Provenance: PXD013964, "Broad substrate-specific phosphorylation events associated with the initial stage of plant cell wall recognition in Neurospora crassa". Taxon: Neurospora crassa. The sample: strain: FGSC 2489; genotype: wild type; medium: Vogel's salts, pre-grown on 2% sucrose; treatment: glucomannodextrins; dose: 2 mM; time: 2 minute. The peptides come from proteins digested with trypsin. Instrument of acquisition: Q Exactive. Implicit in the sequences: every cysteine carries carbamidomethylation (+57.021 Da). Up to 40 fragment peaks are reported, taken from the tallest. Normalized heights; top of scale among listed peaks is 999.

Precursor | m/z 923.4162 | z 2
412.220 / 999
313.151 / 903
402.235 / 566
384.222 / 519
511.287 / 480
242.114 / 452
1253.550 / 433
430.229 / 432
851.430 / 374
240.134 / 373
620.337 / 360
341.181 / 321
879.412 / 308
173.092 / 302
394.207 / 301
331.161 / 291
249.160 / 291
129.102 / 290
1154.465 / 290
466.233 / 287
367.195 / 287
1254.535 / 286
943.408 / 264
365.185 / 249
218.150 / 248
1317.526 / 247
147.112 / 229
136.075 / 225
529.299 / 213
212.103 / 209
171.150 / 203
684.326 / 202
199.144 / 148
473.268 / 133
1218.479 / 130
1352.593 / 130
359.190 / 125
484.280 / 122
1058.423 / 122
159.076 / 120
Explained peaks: y1-H2O (129.102), y1 (147.112), internal-TG (159.076), internal-VV-CO (171.150), b2 (173.092), internal-VV (199.144), b3-H2O (212.103), y2 (218.150), b4-H2O (313.151), b4 (331.161), internal-TGTV (359.190), y3 (365.185), a5 (402.235), b5-H2O (412.220), b5 (430.229), y4 (466.233), y5-CH4SO (473.268), b6-H2O (511.287), b6 (529.299), y6-CH4SO (620.337), y9 (943.408), y11 (1218.479), y12-CH4SO (1253.550)
Candidates, best first:
#1 ATGTVVVCDSGDFATM[Oxidation]AK	0.99
PTMs: oxidation on M16; Chemical formula: C76H124N20O29S2; Error: -5.7 ppm; Intensity explained: 61%; Cleavages seen: 10 of 17; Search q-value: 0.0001; Order taken from the database: A1-T2, G3-T4, C8-D9, S10-A14